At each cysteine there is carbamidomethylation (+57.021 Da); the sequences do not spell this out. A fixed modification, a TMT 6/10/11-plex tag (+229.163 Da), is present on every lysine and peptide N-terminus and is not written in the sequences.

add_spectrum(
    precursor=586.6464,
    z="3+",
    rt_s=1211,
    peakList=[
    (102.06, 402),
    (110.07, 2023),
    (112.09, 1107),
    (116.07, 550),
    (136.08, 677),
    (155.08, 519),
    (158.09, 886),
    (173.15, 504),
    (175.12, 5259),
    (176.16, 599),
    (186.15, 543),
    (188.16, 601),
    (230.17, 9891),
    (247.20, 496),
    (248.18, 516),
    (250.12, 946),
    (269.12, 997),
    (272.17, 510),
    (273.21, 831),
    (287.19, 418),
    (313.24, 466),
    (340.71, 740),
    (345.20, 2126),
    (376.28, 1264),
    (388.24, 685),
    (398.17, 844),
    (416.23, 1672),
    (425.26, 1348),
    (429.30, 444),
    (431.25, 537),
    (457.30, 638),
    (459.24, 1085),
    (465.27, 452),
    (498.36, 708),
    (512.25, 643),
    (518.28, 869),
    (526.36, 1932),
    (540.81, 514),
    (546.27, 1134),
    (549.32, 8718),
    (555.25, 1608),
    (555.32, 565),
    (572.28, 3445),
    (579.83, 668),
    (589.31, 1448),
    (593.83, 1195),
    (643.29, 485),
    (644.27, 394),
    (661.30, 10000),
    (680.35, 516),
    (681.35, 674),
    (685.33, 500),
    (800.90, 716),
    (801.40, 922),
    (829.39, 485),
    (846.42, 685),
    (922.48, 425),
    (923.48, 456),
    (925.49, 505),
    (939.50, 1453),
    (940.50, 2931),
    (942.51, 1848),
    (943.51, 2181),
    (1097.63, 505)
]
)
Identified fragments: imm E 102.06, imm R-NH3 112.09, internal PG 155.08, y1-NH3 158.09, y1 175.12, cleaved tag 230.17, internal PGN 269.12, b1 345.20, internal PGNE 398.17, internal AK 429.30, a2 431.25, b2 459.24, y6^2 465.27, a3 518.28, internal PAK 526.36, y8-NH3^2 540.81, b3 546.27, y8^2 549.32, y5-NH3 555.25, y5 572.28, b7^2 593.83, b4-H2O 643.29, b4-NH3 644.27, b4 661.30, a6 801.40, b6 829.39, y8 1097.63
Proposed peptide: DNSDPAKPGNER
Probability correct: 0.99
Alternatives: none in contention
Mods: only the fixed ones
Mass error: +3.6 ppm
Share of listed intensity explained: 63%
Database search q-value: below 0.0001
Source protein: Hepatoma-derived growth factor-related protein 2 (Hdgfl2, Q3UMU9)
Residues: 638-649
Organism: Mus musculus
Measured neutral mass: 1756.917 Da

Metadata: Sample origin: Mus musculus. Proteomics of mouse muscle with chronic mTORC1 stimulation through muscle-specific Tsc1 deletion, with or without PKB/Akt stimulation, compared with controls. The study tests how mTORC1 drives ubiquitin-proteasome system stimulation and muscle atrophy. Conditions of this sample: material: skeletal muscle. Peptides were produced with trypsin as the protease. Spectra from Q Exactive HF.